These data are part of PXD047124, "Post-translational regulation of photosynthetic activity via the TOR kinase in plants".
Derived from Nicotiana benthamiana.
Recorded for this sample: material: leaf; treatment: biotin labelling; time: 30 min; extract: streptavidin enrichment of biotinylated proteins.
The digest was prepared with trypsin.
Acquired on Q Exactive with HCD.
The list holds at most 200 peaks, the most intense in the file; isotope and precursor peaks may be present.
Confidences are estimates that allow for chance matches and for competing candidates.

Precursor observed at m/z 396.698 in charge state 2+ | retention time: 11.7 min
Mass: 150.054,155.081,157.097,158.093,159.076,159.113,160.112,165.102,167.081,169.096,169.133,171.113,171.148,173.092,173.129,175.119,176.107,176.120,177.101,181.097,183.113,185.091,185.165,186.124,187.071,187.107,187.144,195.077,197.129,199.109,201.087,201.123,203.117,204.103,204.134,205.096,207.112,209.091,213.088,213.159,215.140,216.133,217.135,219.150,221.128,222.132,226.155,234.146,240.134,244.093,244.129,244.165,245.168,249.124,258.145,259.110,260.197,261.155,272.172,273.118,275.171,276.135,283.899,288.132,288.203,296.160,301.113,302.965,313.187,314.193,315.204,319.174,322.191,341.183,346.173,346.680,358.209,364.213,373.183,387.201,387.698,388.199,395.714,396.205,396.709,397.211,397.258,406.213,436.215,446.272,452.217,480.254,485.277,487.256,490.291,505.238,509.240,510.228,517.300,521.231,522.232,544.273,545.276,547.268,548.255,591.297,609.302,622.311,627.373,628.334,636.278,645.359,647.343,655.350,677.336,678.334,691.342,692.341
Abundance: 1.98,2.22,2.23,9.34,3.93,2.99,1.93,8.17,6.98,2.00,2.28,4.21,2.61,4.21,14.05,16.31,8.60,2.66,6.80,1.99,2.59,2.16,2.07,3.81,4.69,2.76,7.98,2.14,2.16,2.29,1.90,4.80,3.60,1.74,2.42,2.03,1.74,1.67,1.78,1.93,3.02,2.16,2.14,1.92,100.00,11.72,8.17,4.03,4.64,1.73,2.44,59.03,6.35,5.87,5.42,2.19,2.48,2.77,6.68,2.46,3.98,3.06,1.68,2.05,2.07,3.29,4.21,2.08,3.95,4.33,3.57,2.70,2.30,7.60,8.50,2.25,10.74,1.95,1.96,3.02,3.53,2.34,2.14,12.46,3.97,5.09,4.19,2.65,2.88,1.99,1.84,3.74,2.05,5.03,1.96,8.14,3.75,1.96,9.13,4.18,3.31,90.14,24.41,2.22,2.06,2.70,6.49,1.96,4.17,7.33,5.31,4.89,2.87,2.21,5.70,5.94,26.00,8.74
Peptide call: TFGENPK 0.95
Mods: none
Chemical formula: C35H53N9O12
Calculated mass: 791.3814 Da
Bond coverage: 5 of 6
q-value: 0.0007
Peak annotations: a2 221.128; y5 544.273; y2 244.165; y6 691.342; y5 M+1 545.276; a2 M+1 222.132; y3 358.209; y6 M+1 692.341; y6^2 346.173; y2-H2O 226.155; y3-NH3 341.183; FG-CO internal 177.101; y2 M+1 245.168; b2 249.124; y4 487.256; GE internal 187.071; GEN internal 301.113; GE-CO internal 159.076; y4^2 244.129; b3-H2O 288.132; FG internal 205.096; EN internal 244.093